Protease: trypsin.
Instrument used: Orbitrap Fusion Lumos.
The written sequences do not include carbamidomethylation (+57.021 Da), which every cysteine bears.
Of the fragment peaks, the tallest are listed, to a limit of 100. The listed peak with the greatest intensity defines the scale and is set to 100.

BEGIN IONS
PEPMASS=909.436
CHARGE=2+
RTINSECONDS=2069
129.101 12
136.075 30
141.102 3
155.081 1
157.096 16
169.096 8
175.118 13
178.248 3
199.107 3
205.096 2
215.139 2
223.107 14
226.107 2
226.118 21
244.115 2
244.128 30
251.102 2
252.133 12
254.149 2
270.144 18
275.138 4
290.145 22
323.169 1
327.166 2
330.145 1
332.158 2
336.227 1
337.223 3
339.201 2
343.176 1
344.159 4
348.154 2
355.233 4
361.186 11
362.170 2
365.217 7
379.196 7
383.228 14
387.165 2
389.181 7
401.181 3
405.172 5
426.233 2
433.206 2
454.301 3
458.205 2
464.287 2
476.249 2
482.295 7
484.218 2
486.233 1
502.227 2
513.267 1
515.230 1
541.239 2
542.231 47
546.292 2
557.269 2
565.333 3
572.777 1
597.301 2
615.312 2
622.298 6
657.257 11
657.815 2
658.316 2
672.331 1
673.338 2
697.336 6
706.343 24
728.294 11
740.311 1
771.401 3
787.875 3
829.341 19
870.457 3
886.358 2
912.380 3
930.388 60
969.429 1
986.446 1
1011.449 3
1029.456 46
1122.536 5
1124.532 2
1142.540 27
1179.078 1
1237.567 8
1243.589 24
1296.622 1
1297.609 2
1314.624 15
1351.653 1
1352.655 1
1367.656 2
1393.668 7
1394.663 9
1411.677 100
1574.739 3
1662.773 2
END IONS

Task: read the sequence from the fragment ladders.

In neutral form, the 2+ precursor at m/z 909.436 has a mass of 1816.857 Da.

Reading the y ions from the C-terminus, with water plus a proton (19.018) as the start:
y1 175.118: +156.100 = R
y2 290.145: +115.027 = D
y3 405.172: +115.027 = D
y4 542.231: +137.059 = H
y5 657.257: +115.026 = D
y6 728.294: +71.037 = A
y7 829.341: +101.047 = T
y8 930.388: +101.047 = T
y9 1029.456: +99.068 = V
y10 1142.540: +113.084 = L/I
y11 1243.589: +101.049 = T
y12 1314.624: +71.035 = A
y13 1411.677: +97.053 = P
y14 1574.739: +163.062 = Y
Last y ion to whole peptide (MH+): 243.13 = a mass that would fit D + K, or R + S

b ladder (N-terminus first), start = proton (1.007):
b 157.096: +156.089 = a mass that would fit R, or G + V
b 244.128: +87.032 = S

Combined: (156.089 Da)SYPATLVTTADHDDR. These steps give only the mass of each gap. Read L as L or I.

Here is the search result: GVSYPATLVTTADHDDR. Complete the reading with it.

GV weighs 156.090, for the gap of 156.089.
The whole peptide comes to 1816.859 Da, against 1816.857 measured.

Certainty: 99%
Peak assignments: [(129.101, "a2"), (136.075, "Y immonium"), (141.102, "internal PA-CO"), (157.096, "b2"), (169.096, "internal PA"), (175.118, "y1"), (215.139, "internal TL"), (223.107, "internal SY-CO"), (226.118, "b3-H2O"), (244.128, "b3"), (251.102, "internal SY"), (252.133, "internal PAT-H2O"), (270.144, "internal PAT"), (290.145, "y2"), (330.145, "internal SYP-H2O"), (332.158, "internal YPA"), (348.154, "internal SYP"), (383.228, "internal PATL"), (387.165, "y3-H2O"), (389.181, "b4-H2O"), (405.172, "y3"), (433.206, "internal YPAT"), (482.295, "internal PATLV"), (486.233, "b5-H2O"), (515.230, "y9++"), (542.231, "y4"), (557.269, "b6-H2O"), (622.298, "y11++"), (657.257, "y5"), (657.815, "y12++"), (658.316, "b7-H2O"), (697.336, "y13-H2O++"), (706.343, "y13++"), (728.294, "y6"), (771.401, "b8-H2O"), (787.875, "y14++"), (829.341, "y7"), (912.380, "y8-H2O"), (930.388, "y8"), (1011.449, "y9-H2O"), (1029.456, "y9"), (1124.532, "y10-H2O"), (1142.540, "y10"), (1243.589, "y11"), (1296.622, "y12-H2O"), (1297.609, "y12-NH3"), (1314.624, "y12"), (1393.668, "y13-H2O"), (1394.663, "y13-H2O 13C"), (1411.677, "y13"), (1574.739, "y14")]